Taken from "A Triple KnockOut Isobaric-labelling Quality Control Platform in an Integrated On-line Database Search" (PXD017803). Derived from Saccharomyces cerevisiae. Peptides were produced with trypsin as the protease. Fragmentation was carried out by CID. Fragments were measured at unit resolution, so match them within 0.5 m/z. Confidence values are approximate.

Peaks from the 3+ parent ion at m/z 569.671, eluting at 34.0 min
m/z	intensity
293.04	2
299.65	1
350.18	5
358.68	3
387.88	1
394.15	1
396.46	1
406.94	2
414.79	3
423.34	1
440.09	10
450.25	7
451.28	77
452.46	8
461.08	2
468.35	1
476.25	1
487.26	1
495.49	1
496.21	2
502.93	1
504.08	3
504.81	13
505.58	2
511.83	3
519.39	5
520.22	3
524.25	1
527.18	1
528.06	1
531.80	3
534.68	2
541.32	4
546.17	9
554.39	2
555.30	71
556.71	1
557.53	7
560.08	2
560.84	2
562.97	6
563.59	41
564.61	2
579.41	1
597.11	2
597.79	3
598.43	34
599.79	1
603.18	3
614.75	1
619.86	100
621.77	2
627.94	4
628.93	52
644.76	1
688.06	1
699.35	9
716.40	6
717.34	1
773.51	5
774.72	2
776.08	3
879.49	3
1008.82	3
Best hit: (itraq8)-ANLLYETFK(itraq8) 0.99
Elemental formula: C66[13C]14H127N17[15N]2O21 | Theoretical neutral mass: 1705.9864 Da | Intensity explained: 80% | Bond coverage: 5 of 8 | Observed mass: 1705.991 Da
Marked peaks:
293.04	2	?
299.65	1	?
350.18	5	?
358.68	3	b4^2
387.88	1	?
394.15	1	?
396.46	1	?
406.94	2	?
414.79	3	y4^2
423.34	1	?
440.09	10	b5^2
450.25	7	?
451.28	77	y1
452.46	8	y1+i
461.08	2	?
468.35	1	?
476.25	1	?
487.26	1	?
495.49	1	?
496.21	2	?
502.93	1	?
504.08	3	?
504.81	13	b6^2
505.58	2	?
511.83	3	?
519.39	5	?
520.22	3	?
524.25	1	?
527.18	1	?
528.06	1	?
531.80	3	?
534.68	2	?
541.32	4	?
546.17	9	b7-H2O^2
554.39	2	?
555.30	71	b7^2
556.71	1	?
557.53	7	?
560.08	2	?
560.84	2	?
562.97	6	?
563.59	41	precursor-H2O^3
564.61	2	?
579.41	1	?
597.11	2	?
597.79	3	?
598.43	34	y2
599.79	1	?
603.18	3	?
614.75	1	?
619.86	100	b8-H2O^2
621.77	2	?
627.94	4	?
628.93	52	b8^2
644.76	1	?
688.06	1	?
699.35	9	y3
716.40	6	b4
717.34	1	b4+i
773.51	5	?
774.72	2	?
776.08	3	?
879.49	3	b5
1008.82	3	?